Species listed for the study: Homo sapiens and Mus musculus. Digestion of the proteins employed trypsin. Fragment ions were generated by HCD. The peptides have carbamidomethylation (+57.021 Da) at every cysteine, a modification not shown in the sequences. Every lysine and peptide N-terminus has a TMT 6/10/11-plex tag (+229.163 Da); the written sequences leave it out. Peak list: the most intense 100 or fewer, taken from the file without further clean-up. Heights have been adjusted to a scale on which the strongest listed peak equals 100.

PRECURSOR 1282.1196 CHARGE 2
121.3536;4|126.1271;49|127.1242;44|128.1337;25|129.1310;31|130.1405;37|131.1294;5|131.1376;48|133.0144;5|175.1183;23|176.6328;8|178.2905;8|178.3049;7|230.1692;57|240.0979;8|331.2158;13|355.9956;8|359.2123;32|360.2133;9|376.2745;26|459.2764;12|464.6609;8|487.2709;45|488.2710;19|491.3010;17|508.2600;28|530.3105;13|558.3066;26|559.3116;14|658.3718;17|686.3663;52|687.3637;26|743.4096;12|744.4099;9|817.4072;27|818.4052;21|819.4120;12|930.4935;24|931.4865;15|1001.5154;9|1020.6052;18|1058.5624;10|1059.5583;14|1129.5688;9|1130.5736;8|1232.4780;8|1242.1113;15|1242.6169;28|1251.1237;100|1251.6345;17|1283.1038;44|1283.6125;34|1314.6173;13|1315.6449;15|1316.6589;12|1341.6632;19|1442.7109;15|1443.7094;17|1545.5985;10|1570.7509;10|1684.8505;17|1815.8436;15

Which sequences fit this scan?
EQAQMLQTM(ox)QEQEQAAQGLR
How sure: secure

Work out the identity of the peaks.
126.1271 [reporter ion], 127.1242 [reporter ion], 128.1337 [reporter ion], 129.1310 [reporter ion], 130.1405 [reporter ion], 131.1376 [reporter ion], 175.1183 [y1], 230.1692 [intact tag], 331.2158 [a1], 359.2123 [b1], 360.2133 [b1 M+1], 459.2764 [a2], 487.2709 [b2], 488.2710 [b2 M+1], 530.3105 [a3], 558.3066 [b3], 559.3116 [b3 M+1], 658.3718 [a4], 686.3663 [b4], 687.3637 [b4 M+1], 743.4096 [y7], 744.4099 [y7 M+1], 817.4072 [b5], 818.4052 [b5 M+1], 819.4120 [b5 M+2], 930.4935 [b6], 1058.5624 [b7], 1129.5688 [y10], 1130.5736 [y10 M+1]

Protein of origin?
Nuclear mitotic apparatus protein 1 (Numa1, E9Q7G0, Mus musculus), residues 525 to 544.

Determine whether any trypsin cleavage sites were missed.
Count: 0.

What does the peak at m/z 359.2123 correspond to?
The signal at m/z 359.2123 is annotated b1: the first residue (E), charge 1+.

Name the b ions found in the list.
b1, b2, b3, b4, b5, b6 and b7.